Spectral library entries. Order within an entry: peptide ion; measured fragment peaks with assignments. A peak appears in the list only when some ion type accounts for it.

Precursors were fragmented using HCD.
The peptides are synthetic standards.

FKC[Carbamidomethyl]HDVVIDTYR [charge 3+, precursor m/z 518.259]
981.501|4 (b8-H2O); 980.510|10 (y8); 886.419|19 (b7); 865.476|12 (y7); 787.357|27 (b6);
766.408|41 (y6); 759.357|6 (a6); 703.350|6 (y11++); 688.284|22 (b5); 667.340|100 (y5);
639.299|8 (y10++); 559.283|4 (y9++); 554.256|89 (y4); 512.195|11 (int(C[Carbamidomethyl]HDV)); 500.261|5 (b8++);
443.714|23 (b7++); 439.229|47 (y3); 413.122|10 (int(C[Carbamidomethyl]HD)); 394.181|46 (b6++); 344.647|39 (b5++);
338.183|5 (y2); 298.099|9 (int(C[Carbamidomethyl]H)); 229.117|7 (int(ID)); 201.123|10 (int(ID-CO)); 175.119|15 (y1);
136.075|8 (imm(Y)); 120.081|34 (imm(F)); 110.070|7 (imm(H))
Match probability: 99%

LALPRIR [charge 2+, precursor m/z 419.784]
725.478|22 (y6); 708.453|28 (y6-NH3); 664.451|30 (b6); 654.444|20 (y5); 637.412|41 (y5-NH3);
636.454|21 (a6); 551.365|20 (b5); 541.356|90 (y4); 524.330|100 (y4-NH3); 444.306|4 (y3);
427.275|3 (y3-NH3); 411.269|30 (prec-NH3++); 410.779|9 (prec-H2O++); 363.243|32 (y6++); 327.724|62 (y5++);
319.210|33 (y5-NH3++); 298.212|18 (b3); 288.203|4 (y2); 271.182|54 (y4++); 262.668|10 (y4-NH3++);
185.128|93 (b2); 175.119|72 (y1); 157.134|22 (a2); 112.087|5 (imm(R-NH3))
Match probability: 99%